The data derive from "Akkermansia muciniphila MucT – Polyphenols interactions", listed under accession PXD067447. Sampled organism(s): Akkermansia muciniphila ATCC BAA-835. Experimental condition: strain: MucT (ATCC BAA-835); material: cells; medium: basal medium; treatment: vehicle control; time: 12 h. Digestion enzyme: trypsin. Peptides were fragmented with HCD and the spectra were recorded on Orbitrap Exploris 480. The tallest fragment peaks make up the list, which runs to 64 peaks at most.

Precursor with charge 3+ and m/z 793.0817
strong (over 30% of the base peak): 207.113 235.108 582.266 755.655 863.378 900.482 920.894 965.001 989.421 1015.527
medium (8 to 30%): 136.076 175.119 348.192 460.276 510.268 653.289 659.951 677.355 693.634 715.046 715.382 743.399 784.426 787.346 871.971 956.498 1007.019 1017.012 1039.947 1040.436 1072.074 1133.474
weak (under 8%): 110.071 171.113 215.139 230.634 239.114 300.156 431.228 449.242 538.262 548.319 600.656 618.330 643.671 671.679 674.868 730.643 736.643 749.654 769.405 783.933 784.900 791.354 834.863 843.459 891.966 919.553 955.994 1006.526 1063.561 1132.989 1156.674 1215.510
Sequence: AYITEGGTVHLSNDSKRPYLR
Estimated confidence: very high
Next best: none found
PTMs: none
Calculated monoisotopic mass: 2376.2186 Da
Precursor mass error: +2.0 ppm
Matched intensity: 57%
Protein match: Signal peptidase I (Amuc_1465, B2UL14)
Location: 364-384
Observed mass: 2376.223 Da
Peaks accounted for: imm(H) (110.071) | imm(Y) (136.076) | y1 (175.119) | a2 (207.113) | int. IT (215.139) | b2 (235.108) | b3 (348.192) | b4-18 (431.228) | b4 (449.242) | y7^2 (460.276) | y4 (548.319) | y10^2 (618.330) | y11^2 (674.868) | y18^3 (677.355) | y19^3 (715.046) | y19^3 iso1 (715.382) | y12^2 (743.399) | y20^3 (769.405) | y13-18^2 (783.933) | y13-17^2 (784.426) | y14^2 (843.459) | y15^2 (871.971) | y16-17^2 (891.966) | y16^2 (900.482) | y7 (919.553) | y17-18^2 (955.994) | y17-17^2 (956.498) | y17^2 (965.001) | y18-18^2 (1006.526) | y18-17^2 (1007.019) | y18^2 (1015.527) | y19-17^2 (1063.561) | y19^2 (1072.074)
Further peaks fit a co-eluting peptide: IGETHDGSTTTDWMEQERER/3 at m/z 793.35, with b2 (171.113) | b3 (300.156) | b5 (538.262) | b6 (653.289) | b12 (1215.510)